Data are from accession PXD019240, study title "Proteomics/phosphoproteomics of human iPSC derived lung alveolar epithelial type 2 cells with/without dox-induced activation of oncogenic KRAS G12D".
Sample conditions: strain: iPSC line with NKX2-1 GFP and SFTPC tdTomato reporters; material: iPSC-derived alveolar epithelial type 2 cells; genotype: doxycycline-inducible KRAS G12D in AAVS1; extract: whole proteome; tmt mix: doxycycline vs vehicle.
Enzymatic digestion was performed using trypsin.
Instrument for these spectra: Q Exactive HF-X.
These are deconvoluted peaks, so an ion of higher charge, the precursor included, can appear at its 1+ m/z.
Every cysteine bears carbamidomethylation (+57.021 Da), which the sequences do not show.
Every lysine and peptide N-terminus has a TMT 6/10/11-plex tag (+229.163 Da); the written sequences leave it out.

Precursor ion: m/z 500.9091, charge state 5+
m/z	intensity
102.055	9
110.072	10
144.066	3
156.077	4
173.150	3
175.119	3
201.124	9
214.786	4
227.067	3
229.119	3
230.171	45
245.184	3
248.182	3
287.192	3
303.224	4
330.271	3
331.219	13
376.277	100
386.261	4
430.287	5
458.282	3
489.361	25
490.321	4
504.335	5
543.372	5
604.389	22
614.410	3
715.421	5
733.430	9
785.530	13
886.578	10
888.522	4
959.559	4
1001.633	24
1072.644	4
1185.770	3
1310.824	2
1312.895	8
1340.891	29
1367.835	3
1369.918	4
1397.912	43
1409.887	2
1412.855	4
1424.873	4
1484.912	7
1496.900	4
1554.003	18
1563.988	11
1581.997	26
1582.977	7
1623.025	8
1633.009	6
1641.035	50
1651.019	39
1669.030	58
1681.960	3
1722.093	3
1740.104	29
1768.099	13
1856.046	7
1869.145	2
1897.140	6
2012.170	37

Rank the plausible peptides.
* TPKTPKGPSSVEDIK (0.99)

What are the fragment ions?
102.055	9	immonium E
110.072	10	?
144.066	3	?
156.077	4	?
173.150	3	?
175.119	3	?
201.124	9	int. VE-CO
214.786	4	?
227.067	3	?
229.119	3	int. VE
230.171	45	intact tag
245.184	3	y2(2+)
248.182	3	?
287.192	3	?
303.224	4	a1
330.271	3	?
331.219	13	b1
376.277	100	y1
386.261	4	?
430.287	5	?
458.282	3	?
489.361	25	y2
490.321	4	?
504.335	5	?
543.372	5	?
604.389	22	y3
614.410	3	?
715.421	5	y4-H2O
733.430	9	y4
785.530	13	b3
886.578	10	b4
888.522	4	?
959.559	4	?
1001.633	24	?
1072.644	4	?
1185.770	3	?
1310.824	2	?
1312.895	8	a6
1340.891	29	b6
1367.835	3	?
1369.918	4	a7
1397.912	43	b7
1409.887	2	?
1412.855	4	?
1424.873	4	?
1484.912	7	?
1496.900	4	?
1554.003	18	a9
1563.988	11	b9-H2O
1581.997	26	b9
1582.977	7	?
1623.025	8	?
1633.009	6	?
1641.035	50	a10
1651.019	39	b10-H2O
1669.030	58	b10
1681.960	3	?
1722.093	3	?
1740.104	29	a11
1768.099	13	b11
1856.046	7	?
1869.145	2	a12
1897.140	6	b12
2012.170	37	b13